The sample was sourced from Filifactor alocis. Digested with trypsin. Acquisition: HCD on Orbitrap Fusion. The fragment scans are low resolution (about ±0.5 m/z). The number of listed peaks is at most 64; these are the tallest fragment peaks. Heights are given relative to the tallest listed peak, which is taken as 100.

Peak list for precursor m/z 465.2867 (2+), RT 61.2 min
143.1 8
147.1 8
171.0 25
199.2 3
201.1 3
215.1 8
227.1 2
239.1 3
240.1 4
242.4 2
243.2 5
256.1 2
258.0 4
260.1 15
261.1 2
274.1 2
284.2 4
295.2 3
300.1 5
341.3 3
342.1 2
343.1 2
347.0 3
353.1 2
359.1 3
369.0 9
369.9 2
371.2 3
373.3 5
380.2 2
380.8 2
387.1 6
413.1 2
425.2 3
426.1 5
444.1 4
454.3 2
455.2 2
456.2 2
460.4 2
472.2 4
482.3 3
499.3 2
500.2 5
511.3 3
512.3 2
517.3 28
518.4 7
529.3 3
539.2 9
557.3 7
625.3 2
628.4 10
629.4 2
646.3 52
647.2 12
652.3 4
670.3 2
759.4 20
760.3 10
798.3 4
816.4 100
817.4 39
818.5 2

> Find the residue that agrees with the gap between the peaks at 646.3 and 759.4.
The interval measures 113.1 and matches leucine or isoleucine (L/I), residue mass 113.1.

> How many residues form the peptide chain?
9 residues.

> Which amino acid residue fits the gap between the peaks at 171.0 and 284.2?
The gap comes to 113.2. The residue that fits is leucine or isoleucine (L/I), residue mass 113.1.

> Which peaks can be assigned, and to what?
147.1 [y1], 260.1 [y2], 373.3 [y3], 517.3 [y5], 646.3 [y6], 759.4 [y7], 380.2 [y7^2], 816.4 [y8], 171.0 [b2], 284.2 [b3], 557.3 [b6], 670.3 [b7], 243.2 [y2-NH3], 499.3 [y5-H2O], 500.2 [y5-NH3], 539.2 [b6-H2O], 652.3 [b7-H2O], 143.1 [a2], 518.4 [y5 iso1], 647.2 [y6 iso1], 760.3 [y7 iso1], 817.4 [y8 iso1]

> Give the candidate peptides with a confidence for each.
IGIEGSILK
Confidence: confident

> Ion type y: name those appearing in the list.
y1, y2, y3, y5, y6, y7 and y8.

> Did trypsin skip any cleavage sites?
No missed cleavages.